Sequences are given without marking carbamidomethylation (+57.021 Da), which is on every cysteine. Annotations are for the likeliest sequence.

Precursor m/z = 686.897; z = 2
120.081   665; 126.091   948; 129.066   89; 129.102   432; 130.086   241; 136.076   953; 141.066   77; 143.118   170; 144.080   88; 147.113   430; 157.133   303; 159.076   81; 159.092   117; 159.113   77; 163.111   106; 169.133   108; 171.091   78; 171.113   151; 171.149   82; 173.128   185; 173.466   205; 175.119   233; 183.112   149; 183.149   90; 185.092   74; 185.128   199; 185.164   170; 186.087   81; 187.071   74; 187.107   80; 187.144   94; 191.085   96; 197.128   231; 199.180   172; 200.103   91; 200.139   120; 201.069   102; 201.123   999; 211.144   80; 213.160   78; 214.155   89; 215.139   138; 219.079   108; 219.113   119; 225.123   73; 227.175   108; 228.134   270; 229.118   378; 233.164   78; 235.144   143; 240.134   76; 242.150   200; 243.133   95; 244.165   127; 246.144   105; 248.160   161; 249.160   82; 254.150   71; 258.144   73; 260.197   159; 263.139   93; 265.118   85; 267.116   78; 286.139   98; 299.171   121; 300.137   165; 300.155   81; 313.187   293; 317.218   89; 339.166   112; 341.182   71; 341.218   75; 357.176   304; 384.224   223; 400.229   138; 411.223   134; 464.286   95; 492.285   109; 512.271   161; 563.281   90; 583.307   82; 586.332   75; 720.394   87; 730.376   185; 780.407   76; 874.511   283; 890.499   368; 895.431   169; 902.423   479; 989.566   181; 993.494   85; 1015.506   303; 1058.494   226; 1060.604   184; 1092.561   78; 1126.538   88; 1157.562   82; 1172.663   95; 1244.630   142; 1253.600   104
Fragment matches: 147.11 is y1, 260.20 is y2, 492.29 is y4, 720.39 is y6, 890.50 is y8, 989.57 is y9, 1060.60 is y10, 185.13 is b2, 313.19 is b3, 384.22 is b4, 129.10 is y1-H2O, 130.09 is y1-NH3, 157.13 is a2
Candidate peptides:
- ALQAVGLEVTMIK (near certain)
Chemical formula: C61H109N15O18S | Bond coverage: 8 of 12 | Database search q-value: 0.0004 | Observed mass: 1371.779 Da | Order taken from the database: A1-L2, G6-L7, E8-V9, T10-M11

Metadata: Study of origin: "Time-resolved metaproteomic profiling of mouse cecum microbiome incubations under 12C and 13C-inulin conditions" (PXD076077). The enzyme used for digestion was trypsin. How were the spectra acquired? On Orbitrap Fusion, using HCD.